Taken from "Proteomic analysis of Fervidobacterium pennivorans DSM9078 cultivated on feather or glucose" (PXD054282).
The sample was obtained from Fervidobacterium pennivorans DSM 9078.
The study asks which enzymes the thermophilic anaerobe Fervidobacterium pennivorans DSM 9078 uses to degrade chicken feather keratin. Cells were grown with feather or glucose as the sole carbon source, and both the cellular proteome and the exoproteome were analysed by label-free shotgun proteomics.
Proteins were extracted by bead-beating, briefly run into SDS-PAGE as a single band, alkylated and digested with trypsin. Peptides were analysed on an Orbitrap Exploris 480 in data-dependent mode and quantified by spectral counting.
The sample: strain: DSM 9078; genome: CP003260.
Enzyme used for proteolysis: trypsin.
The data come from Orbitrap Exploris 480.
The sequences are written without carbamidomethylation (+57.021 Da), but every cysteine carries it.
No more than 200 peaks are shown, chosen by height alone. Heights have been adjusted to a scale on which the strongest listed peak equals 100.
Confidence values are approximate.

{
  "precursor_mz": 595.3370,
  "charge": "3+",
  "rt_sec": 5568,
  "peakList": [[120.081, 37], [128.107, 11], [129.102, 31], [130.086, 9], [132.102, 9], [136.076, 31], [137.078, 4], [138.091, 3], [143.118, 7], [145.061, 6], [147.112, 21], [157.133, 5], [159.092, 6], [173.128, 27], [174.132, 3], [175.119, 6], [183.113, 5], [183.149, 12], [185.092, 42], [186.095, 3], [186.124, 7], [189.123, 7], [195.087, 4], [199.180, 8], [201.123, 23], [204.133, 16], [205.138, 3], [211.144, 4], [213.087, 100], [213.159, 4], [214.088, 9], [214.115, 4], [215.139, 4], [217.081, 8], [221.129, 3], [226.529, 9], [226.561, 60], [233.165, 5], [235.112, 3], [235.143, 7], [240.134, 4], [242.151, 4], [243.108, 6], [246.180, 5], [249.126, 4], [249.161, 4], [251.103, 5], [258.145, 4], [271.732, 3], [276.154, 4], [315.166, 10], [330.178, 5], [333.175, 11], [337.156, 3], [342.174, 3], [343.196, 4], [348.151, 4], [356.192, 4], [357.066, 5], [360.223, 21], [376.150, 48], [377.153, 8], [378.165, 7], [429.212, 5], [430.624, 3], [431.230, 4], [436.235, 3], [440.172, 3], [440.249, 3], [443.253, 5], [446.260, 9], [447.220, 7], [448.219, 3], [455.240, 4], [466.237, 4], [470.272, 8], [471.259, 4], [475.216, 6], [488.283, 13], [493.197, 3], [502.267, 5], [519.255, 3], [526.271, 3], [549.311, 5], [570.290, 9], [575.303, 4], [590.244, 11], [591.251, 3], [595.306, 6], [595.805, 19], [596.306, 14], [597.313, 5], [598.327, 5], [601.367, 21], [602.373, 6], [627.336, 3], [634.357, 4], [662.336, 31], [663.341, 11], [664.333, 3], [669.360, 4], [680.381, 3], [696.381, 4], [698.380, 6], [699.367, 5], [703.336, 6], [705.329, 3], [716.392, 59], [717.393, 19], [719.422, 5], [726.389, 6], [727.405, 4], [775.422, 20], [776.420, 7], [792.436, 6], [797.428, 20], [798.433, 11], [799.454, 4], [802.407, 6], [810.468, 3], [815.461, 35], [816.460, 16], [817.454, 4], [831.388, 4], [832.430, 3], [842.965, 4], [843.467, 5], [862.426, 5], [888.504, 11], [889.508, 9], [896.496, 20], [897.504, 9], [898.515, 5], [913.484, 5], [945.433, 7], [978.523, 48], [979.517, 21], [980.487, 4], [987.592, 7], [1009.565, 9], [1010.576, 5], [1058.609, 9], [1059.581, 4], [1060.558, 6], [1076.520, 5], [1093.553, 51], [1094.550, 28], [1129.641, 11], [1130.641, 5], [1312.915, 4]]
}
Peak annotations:
147.11 → y1 +K
204.13 → y2 +G
333.18 → y3 +E
446.26 → y4 +I
575.30 → y5 +E
662.34 → y6 +S
775.42 → y7 +I
888.50 → y8 +L
1058.61 → y10 +AV
1129.64 → y11 +A
792.44 → y15^2+
842.97 → y16^2+ +T
201.12 → b2 +VT
726.39 → b7
797.43 → b8 +A
896.50 → b9 +V
129.10 → y1-H2O
130.09 → y1-NH3
186.12 → y2-H2O
315.17 → y3-H2O
436.24 → y8-NH3^2+
183.11 → b2-H2O
330.18 → b3-H2O
173.13 → a2
242.15 → int(AAV)
455.24 → int(FLGH)
120.08 → imm. F
174.13 → a2 13C
205.14 → y2 13C
663.34 → y6 13C
776.42 → y7 13C
798.43 → b8 13C
843.47 → y16^2+ 13C
889.51 → y8 13C
897.50 → b9 13C
898.52 → b9 13C2
1130.64 → y11 13C
Call: VTFLGHAAVLISEIEGK [high, 99%]
Mods: none
Formula: C82H134N20O24
Theoretical neutral mass: 1782.9880 Da
Precursor error: +0.7 ppm
Share of listed intensity explained: 28%
Cleavages seen: 13 of 16
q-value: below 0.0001
From protein: UPF0173 metal-dependent hydrolase Ferpe_0911 (Ferpe_0911, H9UBX9)
Residues: 3-19